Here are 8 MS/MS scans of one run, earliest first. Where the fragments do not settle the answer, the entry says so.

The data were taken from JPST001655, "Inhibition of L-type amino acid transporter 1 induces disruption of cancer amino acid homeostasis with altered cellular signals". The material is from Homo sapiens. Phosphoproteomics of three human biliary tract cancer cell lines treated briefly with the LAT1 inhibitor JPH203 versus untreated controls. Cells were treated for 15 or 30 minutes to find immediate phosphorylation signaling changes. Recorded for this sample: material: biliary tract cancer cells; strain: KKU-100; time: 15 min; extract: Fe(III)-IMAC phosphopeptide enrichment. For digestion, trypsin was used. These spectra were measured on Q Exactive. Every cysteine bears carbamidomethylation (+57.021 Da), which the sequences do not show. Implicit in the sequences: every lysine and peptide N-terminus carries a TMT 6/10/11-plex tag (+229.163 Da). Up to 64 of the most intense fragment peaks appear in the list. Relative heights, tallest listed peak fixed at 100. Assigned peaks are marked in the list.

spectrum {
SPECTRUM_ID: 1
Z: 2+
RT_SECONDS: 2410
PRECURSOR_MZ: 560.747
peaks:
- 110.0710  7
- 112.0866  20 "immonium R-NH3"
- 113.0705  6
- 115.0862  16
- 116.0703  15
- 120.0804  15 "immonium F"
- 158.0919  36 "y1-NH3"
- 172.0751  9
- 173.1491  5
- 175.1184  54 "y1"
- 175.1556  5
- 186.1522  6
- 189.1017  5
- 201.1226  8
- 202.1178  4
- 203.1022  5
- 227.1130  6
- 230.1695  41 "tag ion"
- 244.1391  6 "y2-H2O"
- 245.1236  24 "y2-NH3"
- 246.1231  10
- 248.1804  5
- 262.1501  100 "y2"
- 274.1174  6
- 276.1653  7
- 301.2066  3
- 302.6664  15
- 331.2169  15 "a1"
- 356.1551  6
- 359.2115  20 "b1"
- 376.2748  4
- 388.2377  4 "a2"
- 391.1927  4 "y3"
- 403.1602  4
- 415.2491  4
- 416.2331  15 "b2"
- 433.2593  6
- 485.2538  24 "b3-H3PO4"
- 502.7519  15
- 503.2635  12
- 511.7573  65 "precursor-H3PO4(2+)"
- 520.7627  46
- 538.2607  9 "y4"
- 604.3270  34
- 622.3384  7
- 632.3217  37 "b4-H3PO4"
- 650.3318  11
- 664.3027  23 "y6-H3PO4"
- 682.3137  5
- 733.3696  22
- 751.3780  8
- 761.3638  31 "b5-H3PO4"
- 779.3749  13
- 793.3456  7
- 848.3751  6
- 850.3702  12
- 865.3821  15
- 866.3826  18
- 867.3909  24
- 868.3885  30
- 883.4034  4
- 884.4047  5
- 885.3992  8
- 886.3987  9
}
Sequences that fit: {"EGS[Phospho]FESR": "firm"}

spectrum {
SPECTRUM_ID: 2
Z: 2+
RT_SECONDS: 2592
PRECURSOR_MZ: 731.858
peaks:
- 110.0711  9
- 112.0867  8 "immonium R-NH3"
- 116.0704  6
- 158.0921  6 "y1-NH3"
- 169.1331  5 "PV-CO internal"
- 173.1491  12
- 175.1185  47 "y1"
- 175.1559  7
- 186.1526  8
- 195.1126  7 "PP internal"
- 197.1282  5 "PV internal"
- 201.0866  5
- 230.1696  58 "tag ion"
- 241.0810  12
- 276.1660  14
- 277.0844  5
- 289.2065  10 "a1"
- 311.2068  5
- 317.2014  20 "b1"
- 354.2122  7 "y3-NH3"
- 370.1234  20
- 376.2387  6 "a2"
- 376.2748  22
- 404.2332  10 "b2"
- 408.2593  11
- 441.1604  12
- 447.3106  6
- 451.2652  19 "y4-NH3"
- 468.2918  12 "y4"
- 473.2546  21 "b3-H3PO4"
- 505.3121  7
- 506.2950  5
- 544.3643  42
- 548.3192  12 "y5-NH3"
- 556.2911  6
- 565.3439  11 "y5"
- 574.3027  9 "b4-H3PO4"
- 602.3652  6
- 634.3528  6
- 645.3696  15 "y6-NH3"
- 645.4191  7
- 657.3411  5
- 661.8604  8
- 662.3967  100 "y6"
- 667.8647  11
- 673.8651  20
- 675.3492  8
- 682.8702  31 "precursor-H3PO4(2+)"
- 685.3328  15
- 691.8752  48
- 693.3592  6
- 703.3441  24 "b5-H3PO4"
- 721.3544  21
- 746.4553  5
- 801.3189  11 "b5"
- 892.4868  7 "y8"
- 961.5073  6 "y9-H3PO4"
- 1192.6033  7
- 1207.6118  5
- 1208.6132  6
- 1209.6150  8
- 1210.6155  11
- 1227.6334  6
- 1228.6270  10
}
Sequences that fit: {"SSS[Phospho]TEPPPPVR": "good"}

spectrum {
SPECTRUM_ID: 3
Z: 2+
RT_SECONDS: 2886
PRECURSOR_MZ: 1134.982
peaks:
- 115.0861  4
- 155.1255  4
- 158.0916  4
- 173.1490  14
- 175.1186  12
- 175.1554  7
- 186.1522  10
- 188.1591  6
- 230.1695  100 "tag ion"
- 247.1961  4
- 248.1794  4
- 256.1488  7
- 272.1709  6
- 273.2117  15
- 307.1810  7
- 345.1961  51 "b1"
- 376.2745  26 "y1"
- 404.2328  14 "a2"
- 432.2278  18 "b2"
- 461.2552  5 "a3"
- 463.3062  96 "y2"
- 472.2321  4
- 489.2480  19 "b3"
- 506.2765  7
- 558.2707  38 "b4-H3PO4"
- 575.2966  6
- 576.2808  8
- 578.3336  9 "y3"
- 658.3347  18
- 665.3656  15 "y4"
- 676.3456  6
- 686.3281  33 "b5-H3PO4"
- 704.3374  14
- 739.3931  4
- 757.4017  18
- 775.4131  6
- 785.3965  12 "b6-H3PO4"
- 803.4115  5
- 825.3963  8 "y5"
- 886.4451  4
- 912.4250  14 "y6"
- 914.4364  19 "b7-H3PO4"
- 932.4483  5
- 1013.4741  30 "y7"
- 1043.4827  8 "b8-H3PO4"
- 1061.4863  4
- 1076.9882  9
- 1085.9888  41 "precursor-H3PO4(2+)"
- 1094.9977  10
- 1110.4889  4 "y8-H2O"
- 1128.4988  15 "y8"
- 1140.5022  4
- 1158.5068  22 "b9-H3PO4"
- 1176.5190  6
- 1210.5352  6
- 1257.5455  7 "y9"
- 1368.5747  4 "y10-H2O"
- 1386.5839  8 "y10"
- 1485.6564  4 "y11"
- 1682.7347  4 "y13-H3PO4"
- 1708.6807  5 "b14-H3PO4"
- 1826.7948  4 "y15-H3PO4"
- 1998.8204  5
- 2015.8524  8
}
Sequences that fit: {"DSGS[Phospho]QVEEDTSCSDSK": "firm"}

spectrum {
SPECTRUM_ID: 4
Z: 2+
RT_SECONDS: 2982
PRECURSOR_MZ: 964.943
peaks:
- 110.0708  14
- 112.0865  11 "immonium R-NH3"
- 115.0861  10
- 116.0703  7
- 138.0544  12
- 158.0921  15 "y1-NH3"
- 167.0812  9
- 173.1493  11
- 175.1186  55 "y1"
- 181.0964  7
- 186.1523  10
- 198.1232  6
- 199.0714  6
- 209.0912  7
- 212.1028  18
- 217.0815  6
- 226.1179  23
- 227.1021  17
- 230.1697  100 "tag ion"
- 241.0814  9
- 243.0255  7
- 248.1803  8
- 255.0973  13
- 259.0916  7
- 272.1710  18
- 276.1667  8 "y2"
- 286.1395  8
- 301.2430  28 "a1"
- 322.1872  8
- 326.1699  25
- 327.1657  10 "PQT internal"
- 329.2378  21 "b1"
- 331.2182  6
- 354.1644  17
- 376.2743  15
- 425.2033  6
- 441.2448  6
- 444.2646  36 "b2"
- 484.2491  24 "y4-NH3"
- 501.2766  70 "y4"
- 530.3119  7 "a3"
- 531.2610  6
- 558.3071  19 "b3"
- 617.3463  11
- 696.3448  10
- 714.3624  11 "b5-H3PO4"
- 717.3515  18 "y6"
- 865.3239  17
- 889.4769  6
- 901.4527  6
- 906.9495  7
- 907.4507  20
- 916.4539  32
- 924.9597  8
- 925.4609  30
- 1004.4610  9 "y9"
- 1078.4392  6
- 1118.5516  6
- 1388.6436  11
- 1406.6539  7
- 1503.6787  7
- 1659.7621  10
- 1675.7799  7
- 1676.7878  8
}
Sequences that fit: {"VDNS[Phospho]SLTGESEPQTR": "tentative", "VDNSS[Phospho]LTGESEPQTR": "tentative"}
Localization is not certain.

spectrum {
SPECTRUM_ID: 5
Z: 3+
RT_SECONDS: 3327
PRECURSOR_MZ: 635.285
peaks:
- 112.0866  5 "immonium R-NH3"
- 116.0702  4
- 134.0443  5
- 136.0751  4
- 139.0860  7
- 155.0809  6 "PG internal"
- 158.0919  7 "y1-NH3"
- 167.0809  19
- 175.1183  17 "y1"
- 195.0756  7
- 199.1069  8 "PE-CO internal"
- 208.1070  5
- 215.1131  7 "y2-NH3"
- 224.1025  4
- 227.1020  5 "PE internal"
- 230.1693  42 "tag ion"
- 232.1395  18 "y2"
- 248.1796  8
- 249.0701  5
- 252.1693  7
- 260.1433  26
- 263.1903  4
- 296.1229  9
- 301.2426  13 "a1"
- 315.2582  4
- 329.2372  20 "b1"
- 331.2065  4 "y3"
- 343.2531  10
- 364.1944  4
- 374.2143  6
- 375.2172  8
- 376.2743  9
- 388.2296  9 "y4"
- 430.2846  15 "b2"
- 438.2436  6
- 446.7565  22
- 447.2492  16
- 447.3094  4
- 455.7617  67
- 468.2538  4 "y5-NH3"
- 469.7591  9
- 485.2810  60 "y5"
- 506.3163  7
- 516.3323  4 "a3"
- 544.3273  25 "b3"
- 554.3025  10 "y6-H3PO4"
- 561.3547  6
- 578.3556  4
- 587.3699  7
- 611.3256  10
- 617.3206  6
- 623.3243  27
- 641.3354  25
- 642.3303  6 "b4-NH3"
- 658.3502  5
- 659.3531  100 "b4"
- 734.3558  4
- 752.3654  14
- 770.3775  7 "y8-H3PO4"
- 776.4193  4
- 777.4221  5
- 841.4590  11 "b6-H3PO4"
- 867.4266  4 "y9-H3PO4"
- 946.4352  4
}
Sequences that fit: {"VTNDIS[Phospho]PESS[Phospho]PGVGR": "good"}

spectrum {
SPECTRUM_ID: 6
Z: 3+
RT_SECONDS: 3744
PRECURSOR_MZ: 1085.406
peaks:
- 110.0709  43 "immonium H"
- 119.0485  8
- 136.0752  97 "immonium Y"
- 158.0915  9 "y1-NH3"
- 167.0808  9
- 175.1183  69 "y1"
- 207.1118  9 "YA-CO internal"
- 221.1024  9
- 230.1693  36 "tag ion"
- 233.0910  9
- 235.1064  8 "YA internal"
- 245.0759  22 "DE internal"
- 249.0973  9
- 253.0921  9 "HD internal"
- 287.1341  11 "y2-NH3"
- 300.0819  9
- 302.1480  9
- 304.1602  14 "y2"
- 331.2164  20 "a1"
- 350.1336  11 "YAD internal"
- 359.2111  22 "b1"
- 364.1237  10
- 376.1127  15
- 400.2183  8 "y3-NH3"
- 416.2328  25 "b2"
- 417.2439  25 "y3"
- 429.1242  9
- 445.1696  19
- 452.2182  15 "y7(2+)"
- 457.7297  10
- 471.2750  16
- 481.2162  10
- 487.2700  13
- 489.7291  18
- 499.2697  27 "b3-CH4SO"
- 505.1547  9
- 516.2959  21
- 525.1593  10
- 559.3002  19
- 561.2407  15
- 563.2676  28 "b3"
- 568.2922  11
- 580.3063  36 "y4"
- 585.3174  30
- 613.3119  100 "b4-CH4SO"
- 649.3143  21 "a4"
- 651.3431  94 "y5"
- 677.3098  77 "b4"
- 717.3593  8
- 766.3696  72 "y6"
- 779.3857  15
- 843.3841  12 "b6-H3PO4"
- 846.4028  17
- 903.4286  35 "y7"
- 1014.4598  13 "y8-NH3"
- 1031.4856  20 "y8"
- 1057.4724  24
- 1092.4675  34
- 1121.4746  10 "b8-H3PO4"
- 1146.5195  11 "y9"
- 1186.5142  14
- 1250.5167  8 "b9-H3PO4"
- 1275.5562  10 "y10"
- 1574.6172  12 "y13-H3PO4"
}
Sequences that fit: {"EGM[Oxidation]NPS[Phospho]YDEYADS[Phospho]DEDQHDAYLER": "fair", "EGM[Oxidation]NPS[Phospho]YDEY[Phospho]ADSDEDQHDAYLER": "speculative"}
Localization is not certain.

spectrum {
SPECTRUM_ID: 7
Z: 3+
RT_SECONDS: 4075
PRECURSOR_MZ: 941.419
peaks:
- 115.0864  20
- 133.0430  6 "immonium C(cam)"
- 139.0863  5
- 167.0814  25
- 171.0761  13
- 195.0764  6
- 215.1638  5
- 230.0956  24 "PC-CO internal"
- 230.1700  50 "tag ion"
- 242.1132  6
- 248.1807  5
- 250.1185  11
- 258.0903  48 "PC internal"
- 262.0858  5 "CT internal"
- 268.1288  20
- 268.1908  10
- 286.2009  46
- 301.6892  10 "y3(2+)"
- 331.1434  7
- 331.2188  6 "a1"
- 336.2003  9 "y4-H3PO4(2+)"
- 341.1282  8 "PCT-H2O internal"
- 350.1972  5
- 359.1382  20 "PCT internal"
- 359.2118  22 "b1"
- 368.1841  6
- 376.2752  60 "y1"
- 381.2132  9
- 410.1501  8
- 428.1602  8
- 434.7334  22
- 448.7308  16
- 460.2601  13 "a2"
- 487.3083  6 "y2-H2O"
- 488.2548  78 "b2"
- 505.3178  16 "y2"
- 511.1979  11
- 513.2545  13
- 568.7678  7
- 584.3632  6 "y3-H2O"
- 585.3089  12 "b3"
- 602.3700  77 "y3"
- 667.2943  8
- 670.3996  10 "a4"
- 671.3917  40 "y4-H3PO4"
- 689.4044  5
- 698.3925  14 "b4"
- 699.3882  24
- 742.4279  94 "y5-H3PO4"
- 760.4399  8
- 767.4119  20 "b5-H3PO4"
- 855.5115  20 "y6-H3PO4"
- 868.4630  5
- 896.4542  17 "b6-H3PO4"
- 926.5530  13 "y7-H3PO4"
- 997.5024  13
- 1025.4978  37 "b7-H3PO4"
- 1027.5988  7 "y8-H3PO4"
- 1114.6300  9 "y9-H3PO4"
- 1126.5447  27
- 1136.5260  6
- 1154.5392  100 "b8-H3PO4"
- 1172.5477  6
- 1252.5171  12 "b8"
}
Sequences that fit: {"EEPLS[Phospho]EEEPCTSTAIAS[Phospho]PEK": "firm"}

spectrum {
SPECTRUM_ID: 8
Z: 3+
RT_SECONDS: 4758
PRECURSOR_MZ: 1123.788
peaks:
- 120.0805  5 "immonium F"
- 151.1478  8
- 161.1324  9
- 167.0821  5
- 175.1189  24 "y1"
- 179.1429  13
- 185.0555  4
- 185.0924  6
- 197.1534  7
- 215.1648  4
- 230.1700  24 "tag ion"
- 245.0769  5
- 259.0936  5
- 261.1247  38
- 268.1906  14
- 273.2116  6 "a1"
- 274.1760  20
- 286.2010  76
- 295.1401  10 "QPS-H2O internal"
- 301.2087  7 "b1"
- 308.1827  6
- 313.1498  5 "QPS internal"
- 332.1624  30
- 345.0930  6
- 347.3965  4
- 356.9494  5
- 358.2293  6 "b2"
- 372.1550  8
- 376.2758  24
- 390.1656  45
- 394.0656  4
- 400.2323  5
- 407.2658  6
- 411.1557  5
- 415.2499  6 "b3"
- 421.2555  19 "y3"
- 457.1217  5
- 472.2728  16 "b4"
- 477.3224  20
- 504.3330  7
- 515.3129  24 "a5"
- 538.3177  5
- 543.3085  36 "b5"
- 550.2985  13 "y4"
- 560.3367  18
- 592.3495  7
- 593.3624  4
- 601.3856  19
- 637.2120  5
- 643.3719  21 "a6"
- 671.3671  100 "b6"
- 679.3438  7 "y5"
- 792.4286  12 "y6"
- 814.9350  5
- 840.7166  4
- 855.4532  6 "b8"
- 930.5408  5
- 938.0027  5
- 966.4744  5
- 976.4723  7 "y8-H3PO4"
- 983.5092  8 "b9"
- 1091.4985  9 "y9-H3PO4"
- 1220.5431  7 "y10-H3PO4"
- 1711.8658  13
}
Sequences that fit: {"AGGGAQPSQT[Phospho]ATGDPSDEDEDS[Phospho]DLEEFVR": "tentative", "AGGGAQPSQTATGDPS[Phospho]DEDEDS[Phospho]DLEEFVR": "speculative", "AGGGAQPSQTAT[Phospho]GDPSDEDEDS[Phospho]DLEEFVR": "speculative"}
Localization is not certain.